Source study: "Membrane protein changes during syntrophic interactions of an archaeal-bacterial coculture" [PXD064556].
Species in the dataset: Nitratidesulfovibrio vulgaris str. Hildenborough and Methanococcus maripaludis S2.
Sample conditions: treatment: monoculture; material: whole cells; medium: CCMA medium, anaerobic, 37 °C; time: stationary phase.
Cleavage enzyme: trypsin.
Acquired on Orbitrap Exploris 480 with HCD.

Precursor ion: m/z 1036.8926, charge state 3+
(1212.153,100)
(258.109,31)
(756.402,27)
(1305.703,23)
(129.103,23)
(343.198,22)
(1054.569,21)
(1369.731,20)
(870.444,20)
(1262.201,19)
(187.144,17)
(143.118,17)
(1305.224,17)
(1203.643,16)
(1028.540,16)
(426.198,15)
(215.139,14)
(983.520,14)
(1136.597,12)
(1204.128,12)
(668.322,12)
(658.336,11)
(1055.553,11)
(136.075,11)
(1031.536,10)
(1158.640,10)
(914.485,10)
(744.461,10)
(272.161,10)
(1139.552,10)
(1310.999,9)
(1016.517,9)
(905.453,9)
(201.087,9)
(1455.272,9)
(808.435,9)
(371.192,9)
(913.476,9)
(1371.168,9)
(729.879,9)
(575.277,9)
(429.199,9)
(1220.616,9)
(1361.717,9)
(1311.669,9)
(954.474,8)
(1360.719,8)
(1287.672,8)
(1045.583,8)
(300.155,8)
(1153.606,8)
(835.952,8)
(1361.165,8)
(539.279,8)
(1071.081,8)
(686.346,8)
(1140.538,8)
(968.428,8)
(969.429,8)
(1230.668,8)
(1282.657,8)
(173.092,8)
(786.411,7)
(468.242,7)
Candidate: AEGIESVPANLKAALDELENNSVLKDALGK
Probability correct: 0.90
Also possible: none in contention
Modifications: none
Calculated monoisotopic mass: 3107.6350 Da
Mass error: +6.7 ppm
Bonds covered: 9 of 29
From protein: Glutamine synthetase (glnA, O59648)
Species: Methanococcus maripaludis
Neutral mass: 3107.656 Da
Order taken from the database: A1-E2, S6-V7, P8-N10, L11-L18, N20-V23, L24-K30
Fragment annotation: y(23)^2+ (1212.15), b(3) (258.11), y(14)-H2O^2+ (756.40), y(1)-H2O (129.10), a(4) (343.20), y(26)^2+ (1369.73), y(25)^2+ (1305.22), y(23)-NH3^2+ (1203.64), b(7)-H2O (668.32), a(7) (658.34), y(11) (1158.64), y(7) (744.46), b(2) (201.09), b(4) (371.19), int EGIE (429.20), y(26)-H2O^2+ (1360.72), y(12) (1287.67), int EGI (300.16), y(20)^2+ (1071.08), b(7) (686.35), a(2) (173.09)